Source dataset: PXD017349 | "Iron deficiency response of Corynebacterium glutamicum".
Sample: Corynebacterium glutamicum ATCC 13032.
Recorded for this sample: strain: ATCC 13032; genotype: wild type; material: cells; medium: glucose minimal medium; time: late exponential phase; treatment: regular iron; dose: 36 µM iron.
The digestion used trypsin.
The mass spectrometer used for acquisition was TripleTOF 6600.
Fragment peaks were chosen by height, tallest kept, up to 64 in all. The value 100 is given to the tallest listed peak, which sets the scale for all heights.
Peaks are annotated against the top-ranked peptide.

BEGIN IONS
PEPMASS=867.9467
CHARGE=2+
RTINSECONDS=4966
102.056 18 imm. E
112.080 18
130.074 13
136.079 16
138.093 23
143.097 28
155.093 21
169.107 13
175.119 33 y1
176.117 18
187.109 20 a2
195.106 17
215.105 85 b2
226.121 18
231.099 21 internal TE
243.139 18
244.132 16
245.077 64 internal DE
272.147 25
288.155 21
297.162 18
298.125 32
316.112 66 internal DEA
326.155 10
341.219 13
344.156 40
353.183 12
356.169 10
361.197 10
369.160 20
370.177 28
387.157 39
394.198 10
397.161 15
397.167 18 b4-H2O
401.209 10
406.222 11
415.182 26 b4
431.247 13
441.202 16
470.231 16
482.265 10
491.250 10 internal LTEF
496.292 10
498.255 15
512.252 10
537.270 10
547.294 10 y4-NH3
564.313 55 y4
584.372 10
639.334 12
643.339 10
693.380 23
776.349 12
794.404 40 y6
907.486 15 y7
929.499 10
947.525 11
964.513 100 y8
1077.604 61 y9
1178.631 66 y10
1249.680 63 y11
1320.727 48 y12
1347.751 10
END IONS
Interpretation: VDEAAATLGLTEFLER (99%)
Chemical formula: C76H123N19O27; Theoretical neutral mass: 1733.8836 Da; Share of listed intensity explained: 52%; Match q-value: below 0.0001; Protein match: Trehalose import ATP-binding protein SugC (Cgl2463, Q8NMV1); Protein's organism: Corynebacterium glutamicum; Precursor neutral mass: 1733.879 Da; Order not fixed by the main ion series: V1-D2, E3-A4, T11-E12, F13-E15